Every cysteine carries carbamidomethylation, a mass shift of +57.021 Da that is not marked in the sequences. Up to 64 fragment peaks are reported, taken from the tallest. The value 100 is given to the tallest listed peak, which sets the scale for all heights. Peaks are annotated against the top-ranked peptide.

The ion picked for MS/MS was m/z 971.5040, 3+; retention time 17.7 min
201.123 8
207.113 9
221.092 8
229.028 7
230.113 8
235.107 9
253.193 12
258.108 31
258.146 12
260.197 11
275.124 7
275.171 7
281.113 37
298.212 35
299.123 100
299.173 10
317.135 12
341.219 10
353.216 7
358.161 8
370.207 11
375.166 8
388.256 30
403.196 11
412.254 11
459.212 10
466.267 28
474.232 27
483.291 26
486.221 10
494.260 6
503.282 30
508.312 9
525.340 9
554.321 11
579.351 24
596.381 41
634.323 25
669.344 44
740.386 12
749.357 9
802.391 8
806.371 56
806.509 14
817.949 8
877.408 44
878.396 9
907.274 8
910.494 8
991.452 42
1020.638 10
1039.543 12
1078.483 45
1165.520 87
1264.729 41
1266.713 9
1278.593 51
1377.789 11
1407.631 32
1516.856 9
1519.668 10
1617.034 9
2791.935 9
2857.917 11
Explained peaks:
y2 275.17
y3 388.26
y4 503.28
y5 634.32
y6 749.36
y7 806.37
y8 877.41
y9 991.45
y10 1078.48
y11 1165.52
y12 1278.59
y13 1407.63
b3 298.21
b5 525.34
b6 596.38
b8 806.51
b10 1020.64
b12 1264.73
b13 1377.79
y2-17 258.15
b5-17 508.31
b6-17 579.35
int LS 201.12
int QE-28 230.11
int QE 258.11
int LNA 299.17
int ILN 341.22
int LED 358.16
int AILN 412.25
int TLED 459.21
int EDIQ 486.22
int PITLE 554.32
int PITLED 669.34
Suggested sequence: LAILNAPITLEDIQELSSNAGDMDLQK
Reliability: 99%
Mods: none
Chemical formula: C125H210N32O45S
Calculated mass: 2911.4849 Da
Error: +1.8 ppm
Intensity explained: 64%
Bond coverage: 19 of 26
Precursor neutral mass: 2911.490 Da
Stretches of unproven order: L1-I3, L4-N5, P7-I8, T9-L10, E11-D12, Q26-K27

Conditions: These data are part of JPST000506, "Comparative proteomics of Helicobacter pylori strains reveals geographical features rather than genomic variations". Conditions of this sample: organism: Helicobacter pylori. Enzyme: trypsin.